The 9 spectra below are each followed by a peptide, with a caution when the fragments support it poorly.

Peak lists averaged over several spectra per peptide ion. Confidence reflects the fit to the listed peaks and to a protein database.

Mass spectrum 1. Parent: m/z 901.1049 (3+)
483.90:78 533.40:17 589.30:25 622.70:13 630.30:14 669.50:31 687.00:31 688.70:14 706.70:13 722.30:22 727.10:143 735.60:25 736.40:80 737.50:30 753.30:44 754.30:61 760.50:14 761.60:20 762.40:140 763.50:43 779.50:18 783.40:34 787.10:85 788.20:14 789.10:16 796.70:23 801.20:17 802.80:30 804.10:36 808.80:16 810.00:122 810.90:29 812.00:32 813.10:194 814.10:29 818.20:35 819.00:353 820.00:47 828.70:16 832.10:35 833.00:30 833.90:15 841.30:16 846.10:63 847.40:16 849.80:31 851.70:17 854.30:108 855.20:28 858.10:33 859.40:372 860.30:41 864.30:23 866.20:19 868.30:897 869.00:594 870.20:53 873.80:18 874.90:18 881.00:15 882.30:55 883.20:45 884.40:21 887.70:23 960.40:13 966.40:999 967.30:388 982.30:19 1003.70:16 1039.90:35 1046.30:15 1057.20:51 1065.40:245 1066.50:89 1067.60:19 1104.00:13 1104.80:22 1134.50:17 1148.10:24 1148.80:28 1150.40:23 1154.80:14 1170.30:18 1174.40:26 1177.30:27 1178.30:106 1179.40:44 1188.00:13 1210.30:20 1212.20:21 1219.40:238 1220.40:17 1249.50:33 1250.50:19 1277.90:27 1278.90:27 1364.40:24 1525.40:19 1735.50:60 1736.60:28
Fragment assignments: 722.30 y6, 869.00 y7, 966.40 y8, 1065.40 y9, 1178.30 y10, 1249.50 y11, 1364.40 y12, 813.10 y22^3+, 858.10 b8, 1177.30 b11, 727.10 b13^2+, 762.40 b14^2+, 819.00 b15^2+, 1735.50 b16, 868.30 b16^2+, 1039.90 b19^2+, 1277.90 b23^2+, 859.40 b16-H2O^2+, 810.00 b15-H2O^2+ or b15-NH3^2+, 1219.40 b22-H2O^2+ or y22^2+, 967.30 y8 M+1, 1066.50 y9 M+1, 1179.40 y10 M+1, 1250.50 y11 M+1, 1736.60 b16 M+1
Peptide: YTPARPGDSTMC[Carbamidomethyl]DALVPFVETFVK (prob. 99%)
Bonds covered: 12 of 23
Protein: Dihydroxyacetone kinase 1 (dak1, O13902)
Order not shown by the fragments: Y1-T2, P3-D8, S9-M11, E20-V23

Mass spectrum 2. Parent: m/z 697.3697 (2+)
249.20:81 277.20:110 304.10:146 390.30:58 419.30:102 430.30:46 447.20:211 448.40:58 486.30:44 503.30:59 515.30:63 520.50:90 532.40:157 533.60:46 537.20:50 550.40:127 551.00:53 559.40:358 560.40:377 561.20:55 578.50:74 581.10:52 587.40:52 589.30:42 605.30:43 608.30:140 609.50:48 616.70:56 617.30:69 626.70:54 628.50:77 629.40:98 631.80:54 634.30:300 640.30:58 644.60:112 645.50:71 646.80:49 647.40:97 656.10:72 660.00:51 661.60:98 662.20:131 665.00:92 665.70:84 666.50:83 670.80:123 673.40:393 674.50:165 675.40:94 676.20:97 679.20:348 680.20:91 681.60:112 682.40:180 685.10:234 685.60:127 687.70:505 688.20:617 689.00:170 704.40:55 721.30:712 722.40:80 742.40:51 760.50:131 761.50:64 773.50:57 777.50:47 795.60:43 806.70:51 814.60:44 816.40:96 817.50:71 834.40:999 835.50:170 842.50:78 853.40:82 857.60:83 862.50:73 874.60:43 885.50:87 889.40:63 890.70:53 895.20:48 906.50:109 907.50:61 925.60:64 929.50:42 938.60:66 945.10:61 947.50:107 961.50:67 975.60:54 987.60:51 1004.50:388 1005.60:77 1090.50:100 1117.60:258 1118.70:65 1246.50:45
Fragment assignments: 304.10 y2, 634.30 y5, 721.30 y6, 834.40 y7, 947.50 y8, 1004.50 y9, 1117.60 y10, 559.40 y10^2+, 277.20 b2, 390.30 b3, 447.20 b4, 560.40 b5, 673.40 b6, 760.50 b7, 874.60 b8, 975.60 b9, 1090.50 b10, 617.30 y5-NH3, 816.40 y7-H2O, 929.50 y8-H2O, 550.40 y10-H2O^2+, 742.40 b7-H2O, 249.20 a2, 532.40 a5, 419.30 a4 or y3, 688.20 precursor-H2O^2+, 448.40 b4 M+1, 674.50 b6 M+1, 722.40 y6 M+1, 761.50 b7 M+1, 835.50 y7 M+1, 1005.60 y9 M+1, 1118.70 y10 M+1
Peptide: YIIGIISNTDER (prob. 99%)
Bonds covered: 9 of 11
Protein: Putative uncharacterized hydrolase C7D4.05 (SPAC7D4.05, O14262)
Order not shown by the fragments: Y1-I2, E11-R12

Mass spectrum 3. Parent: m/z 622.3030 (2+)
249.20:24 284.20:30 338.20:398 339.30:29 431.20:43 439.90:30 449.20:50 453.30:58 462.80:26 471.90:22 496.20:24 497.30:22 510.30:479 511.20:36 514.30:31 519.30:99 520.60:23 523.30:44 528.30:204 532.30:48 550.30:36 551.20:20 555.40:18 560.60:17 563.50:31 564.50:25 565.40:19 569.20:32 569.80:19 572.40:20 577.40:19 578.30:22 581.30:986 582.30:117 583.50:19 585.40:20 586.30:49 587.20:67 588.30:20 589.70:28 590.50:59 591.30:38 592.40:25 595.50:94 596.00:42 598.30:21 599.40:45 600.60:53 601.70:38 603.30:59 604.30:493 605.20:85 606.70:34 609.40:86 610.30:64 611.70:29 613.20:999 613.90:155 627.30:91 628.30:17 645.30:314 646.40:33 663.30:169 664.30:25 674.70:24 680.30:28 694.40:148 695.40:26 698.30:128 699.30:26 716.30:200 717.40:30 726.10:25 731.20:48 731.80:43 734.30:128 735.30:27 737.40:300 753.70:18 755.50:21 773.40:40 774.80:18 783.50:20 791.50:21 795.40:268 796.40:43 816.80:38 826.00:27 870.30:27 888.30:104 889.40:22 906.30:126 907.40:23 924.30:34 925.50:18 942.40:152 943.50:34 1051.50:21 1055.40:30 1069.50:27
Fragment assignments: 338.20 y2, 453.30 y3, 510.30 y4, 581.30 y5, 694.40 y6, 795.40 y7, 942.40 y8, 528.30 y9^2+, 449.20 b4, 550.30 b5, 663.30 b6, 734.30 b7, 791.50 b8, 906.30 b9, 1069.50 b10, 519.30 y9-H2O^2+, 284.20 b3-H2O, 431.20 b4-H2O, 532.30 b5-H2O, 645.30 b6-H2O, 716.30 b7-H2O, 773.40 b8-H2O, 1051.50 b10-H2O, 613.20 precursor-H2O^2+, 511.20 y4 M+1, 582.30 y5 M+1, 646.40 b6-H2O M+1, 664.30 b6 M+1, 695.40 y6 M+1, 717.40 b7-H2O M+1, 735.30 b7 M+1, 796.40 y7 M+1, 907.40 b9 M+1, 943.50 y8 M+1
Peptide: STLM[Oxidation]TIAGDYR (prob. 99%)
Bonds covered: 9 of 10
Protein: Uncharacterized oxidoreductase C26H5.09c (SPAC26H5.09c, O13991)
Order not shown by the fragments: S1-T2

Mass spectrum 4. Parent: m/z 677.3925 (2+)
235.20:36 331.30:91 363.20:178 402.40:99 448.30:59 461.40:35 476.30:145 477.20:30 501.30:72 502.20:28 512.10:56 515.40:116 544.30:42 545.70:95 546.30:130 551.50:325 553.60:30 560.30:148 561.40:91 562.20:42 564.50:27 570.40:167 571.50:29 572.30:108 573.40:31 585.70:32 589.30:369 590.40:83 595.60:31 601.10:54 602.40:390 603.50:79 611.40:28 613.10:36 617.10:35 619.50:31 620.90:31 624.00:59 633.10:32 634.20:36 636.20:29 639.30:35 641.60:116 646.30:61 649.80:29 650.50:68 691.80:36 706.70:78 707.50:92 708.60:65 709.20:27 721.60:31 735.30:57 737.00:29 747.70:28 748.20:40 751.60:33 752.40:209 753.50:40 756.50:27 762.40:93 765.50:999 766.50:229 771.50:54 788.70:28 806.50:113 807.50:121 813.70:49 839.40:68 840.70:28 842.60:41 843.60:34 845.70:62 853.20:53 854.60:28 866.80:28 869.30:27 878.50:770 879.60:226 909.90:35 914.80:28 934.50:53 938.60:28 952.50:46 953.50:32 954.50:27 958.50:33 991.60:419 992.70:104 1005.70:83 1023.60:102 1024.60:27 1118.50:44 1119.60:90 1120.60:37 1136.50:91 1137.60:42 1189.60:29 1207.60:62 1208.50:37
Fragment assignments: 331.30 y3, 402.40 y4, 515.40 y5, 602.40 y6, 765.50 y7, 878.50 y8, 991.60 y9, 560.30 y10^2+, 235.20 b2, 363.20 b3, 476.30 b4, 589.30 b5, 752.40 b6, 839.40 b7, 952.50 b8, 1023.60 b9, 551.50 y10-H2O^2+, 572.30 b5-NH3, 934.50 b8-H2O, 1189.60 b11-H2O, 448.30 a4, 1119.60 b10-NH3 or y10, 477.20 b4 M+1, 573.40 b5-NH3 M+1, 590.40 b5 M+1, 603.50 y6 M+1, 753.50 b6 M+1, 766.50 y7 M+1, 879.60 y8 M+1, 953.50 b8 M+1, 992.70 y9 M+1, 1024.60 b9 M+1
Peptide: YAQILYSIALAK (prob. 99%)
Bonds covered: 8 of 11
Protein: Uncharacterized oxidoreductase C736.13 (SPCC736.13, O74959)
Order not shown by the fragments: Y1-A2, L10-K12

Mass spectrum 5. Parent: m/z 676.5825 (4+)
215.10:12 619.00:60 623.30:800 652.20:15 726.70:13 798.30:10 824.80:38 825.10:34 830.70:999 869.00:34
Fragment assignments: 830.70 y21^3+, 869.00 y22^3+, 215.10 b2
Peptide: VDPNTGLIDYDM[Oxidation]LEHDAQLFRPK (prob. 60%)

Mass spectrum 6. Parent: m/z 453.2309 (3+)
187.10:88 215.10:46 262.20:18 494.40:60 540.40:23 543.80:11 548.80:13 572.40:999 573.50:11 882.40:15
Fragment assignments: 262.20 y2, 494.40 y9^2+, 572.40 y11^2+, 215.10 b2, 187.10 a2
Peptide: TIGVAVM[Oxidation]VHGDDK (prob. 90%)
Bonds covered: 3 of 12
Protein: Putative proline--tRNA ligase C19C7.06 (prs1, O60155)
Order not shown by the fragments: T1-I2, G3-V4, A5-D11, D12-K13

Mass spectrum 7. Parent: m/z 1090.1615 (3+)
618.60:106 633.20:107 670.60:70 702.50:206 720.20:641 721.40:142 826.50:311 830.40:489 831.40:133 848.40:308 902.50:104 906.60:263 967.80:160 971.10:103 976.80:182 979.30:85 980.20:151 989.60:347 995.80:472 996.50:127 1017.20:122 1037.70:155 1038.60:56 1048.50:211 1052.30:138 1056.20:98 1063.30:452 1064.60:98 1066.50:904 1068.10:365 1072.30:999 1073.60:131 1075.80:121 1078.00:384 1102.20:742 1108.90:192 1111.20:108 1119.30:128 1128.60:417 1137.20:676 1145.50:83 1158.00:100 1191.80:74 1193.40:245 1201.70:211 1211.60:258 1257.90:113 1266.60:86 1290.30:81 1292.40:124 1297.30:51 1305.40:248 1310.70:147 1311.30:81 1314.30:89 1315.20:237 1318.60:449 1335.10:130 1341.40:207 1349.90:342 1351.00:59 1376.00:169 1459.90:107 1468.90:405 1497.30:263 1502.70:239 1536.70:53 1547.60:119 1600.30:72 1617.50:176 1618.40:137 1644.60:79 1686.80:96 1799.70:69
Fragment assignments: 633.20 y6, 720.20 y7, 848.40 y8, 1066.50 y10, 826.50 y16^2+, 906.60 y17^2+, 980.20 y18^2+, 1108.90 y20^2+, 1502.70 y28^2+, 1310.70 b12, 1102.20 b20^2+, 1318.60 b24^2+, 1376.00 b25^2+, 1468.90 b27^2+, 1497.30 b28^2+, 1048.50 y10-H2O, 971.10 y18-H2O^2+, 1799.70 b16-H2O, 1128.60 b21-H2O^2+, 1137.20 y11 or b21^2+
Peptide: TYSSLANTTLEEFC[Carbamidomethyl]SIQDAAAFQSDNAGTR (prob. 90%)
Bonds covered: 12 of 29
Protein: Deoxycytidylate deaminase (SPBC2G2.13c, O43012)
Order not shown by the fragments: T1-Y2, S3-L10, S15-A20, A21-F22, N26-A27, T29-R30

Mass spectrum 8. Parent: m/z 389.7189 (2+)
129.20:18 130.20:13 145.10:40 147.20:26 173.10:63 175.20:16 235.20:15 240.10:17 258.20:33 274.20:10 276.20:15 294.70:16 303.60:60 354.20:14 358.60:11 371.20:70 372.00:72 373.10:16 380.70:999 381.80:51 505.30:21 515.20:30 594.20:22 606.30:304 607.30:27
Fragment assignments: 147.20 y1, 505.30 y5, 606.30 y6, 303.60 y6^2+, 173.10 b2, 145.10 a2, 380.70 precursor-H2O^2+, 607.30 y6 M+1
Peptide: TATTGLSK (prob. 90%)
Bonds covered: 3 of 7
Protein: Mitochondrial import receptor subunit tom22 (tom22, O13813)
Order not shown by the fragments: T1-A2, T4-S7

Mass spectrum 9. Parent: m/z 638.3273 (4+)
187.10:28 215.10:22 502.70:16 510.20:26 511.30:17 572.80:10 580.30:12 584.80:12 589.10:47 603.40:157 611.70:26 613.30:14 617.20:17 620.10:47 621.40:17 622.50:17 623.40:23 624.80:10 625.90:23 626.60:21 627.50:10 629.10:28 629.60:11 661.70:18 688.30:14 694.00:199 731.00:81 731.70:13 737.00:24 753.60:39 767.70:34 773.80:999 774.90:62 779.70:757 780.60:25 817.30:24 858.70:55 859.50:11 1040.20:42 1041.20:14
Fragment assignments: 753.60 y12^2+, 858.70 y14^2+, 1040.20 y17^2+, 694.00 y17^3+, 737.00 y18^3+, 779.70 y19^3+, 215.10 b2, 187.10 a2, 731.00 b18^3+ or y18-H2O^3+, 773.80 y19-H2O^3+ or y19-NH3^3+
Peptide: TIQEPHEPLPTYEQFLHELTK (prob. 99%)
Bonds covered: 5 of 20
Protein: Phosphatidylglycerol phospholipase C (SPAC4D7.02c, O14169)
Order not shown by the fragments: T1-I2, P5-E7, P8-L9, P10-K21

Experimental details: Species sampled: Schizosaccharomyces pombe. Fragmentation = CID. Fragment masses are of low resolution, good to about 0.5 m/z.